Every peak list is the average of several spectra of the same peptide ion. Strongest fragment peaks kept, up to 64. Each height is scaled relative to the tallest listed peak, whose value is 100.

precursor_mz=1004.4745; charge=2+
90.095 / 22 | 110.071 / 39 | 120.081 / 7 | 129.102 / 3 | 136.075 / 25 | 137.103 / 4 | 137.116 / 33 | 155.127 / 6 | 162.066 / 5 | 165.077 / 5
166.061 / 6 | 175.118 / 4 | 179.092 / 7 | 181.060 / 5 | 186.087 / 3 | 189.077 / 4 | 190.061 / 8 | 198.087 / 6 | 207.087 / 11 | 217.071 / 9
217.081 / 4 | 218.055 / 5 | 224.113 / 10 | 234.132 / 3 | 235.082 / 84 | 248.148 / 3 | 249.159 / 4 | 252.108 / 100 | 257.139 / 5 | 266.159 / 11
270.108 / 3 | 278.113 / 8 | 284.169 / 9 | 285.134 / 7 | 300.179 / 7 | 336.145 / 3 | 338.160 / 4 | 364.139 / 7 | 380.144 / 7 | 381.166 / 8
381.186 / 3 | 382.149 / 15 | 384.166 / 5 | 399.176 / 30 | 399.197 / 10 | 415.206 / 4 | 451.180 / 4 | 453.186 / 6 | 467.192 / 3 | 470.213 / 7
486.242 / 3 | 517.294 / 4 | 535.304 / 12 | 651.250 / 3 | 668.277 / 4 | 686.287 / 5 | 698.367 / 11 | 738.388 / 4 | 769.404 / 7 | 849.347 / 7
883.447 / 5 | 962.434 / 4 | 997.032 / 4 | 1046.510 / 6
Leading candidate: NHFASEYIYNAYK(+8)DEK(+8) - high, 99%
Mods: a heavy SILAC label on K13 and a heavy SILAC label on K16; Theoretical neutral mass: 2006.9345 Da; Explained intensity: 77%; Cleavages seen: 13 of 15; Protein match: Bifunctional aldehyde-alcohol dehydrogenase AdhE (adhE, P0A9Q7); Location: 69-84
Peak labels: imm. H 110.071, imm. F 120.081, imm. Y 136.075, y1-H2O 137.116, y1 155.127, int NA 186.087, int SE 217.081, a2 224.113, b2-NH3 235.082, b2 252.108, int HF-CO 257.139, y2-H2O 266.159, int YN 278.113, y2 284.169, int HF 285.134, int YK(+8) 300.179, int SEY 380.144, b3-H2O 381.166, y3-H2O 381.186, b3-NH3 382.149, b3 399.176, y3 399.197, int YK(+8)D 415.206, int ASEY 451.180, b4-NH3 453.186, b4 470.213, int AYK(+8)D 486.242, y4-H2O 517.294, y4 535.304, b6-H2O 668.277, b6 686.287, y5 698.367, y6 769.404, b7 849.347, y7 883.447, b8 962.434, y8 1046.510

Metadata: The sample was sourced from Escherichia coli. The experiment used HCD for fragmentation.